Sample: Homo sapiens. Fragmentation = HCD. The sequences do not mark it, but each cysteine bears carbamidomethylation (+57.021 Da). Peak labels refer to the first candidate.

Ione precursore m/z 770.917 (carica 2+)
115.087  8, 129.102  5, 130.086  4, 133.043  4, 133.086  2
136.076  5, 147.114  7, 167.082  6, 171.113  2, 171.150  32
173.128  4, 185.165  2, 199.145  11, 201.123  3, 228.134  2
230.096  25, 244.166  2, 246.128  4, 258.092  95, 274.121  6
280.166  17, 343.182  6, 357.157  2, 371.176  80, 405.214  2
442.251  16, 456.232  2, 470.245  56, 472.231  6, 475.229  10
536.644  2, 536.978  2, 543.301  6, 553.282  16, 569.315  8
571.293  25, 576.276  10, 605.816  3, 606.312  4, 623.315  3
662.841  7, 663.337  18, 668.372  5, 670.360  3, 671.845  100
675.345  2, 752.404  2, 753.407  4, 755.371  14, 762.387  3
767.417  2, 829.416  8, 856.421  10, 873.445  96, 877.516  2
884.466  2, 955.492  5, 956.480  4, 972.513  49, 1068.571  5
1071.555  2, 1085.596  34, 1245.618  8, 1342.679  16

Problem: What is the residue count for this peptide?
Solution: Peptide length = 14 residues.

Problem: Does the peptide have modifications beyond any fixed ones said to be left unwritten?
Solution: No reportable modification.

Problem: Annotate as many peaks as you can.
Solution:
y4	475.229
y5	576.276
y6	675.345
y8	873.445
y9	972.513
y10	1085.596
y10++	543.301
y11	1245.618
y11++	623.315
y12	1342.679
y12++	671.845
b2	199.145
b4	456.232
b5	569.315
b6	668.372
y7-NH3	755.371
y8-NH3	856.421
y9-NH3	955.492
y10-NH3	1068.571
y12-H2O++	662.841
y12-NH3++	663.337
a2	171.150
VT-CO internal	173.128
VT internal	201.123
PC-CO internal	230.096
CL-CO internal	246.128
PC internal	258.092
CL internal	274.121
VPC internal	357.157
PCL internal	371.176
VPCL internal	470.245
PCLVT internal	571.293
Imm-C(cam)	133.043

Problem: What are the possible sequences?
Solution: VVPCLVTPVTGREN (high, 99%)

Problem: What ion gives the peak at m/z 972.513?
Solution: That's y9 at m/z 972.513, in other words the last 9 residues (VTPVTGREN), charge 1+.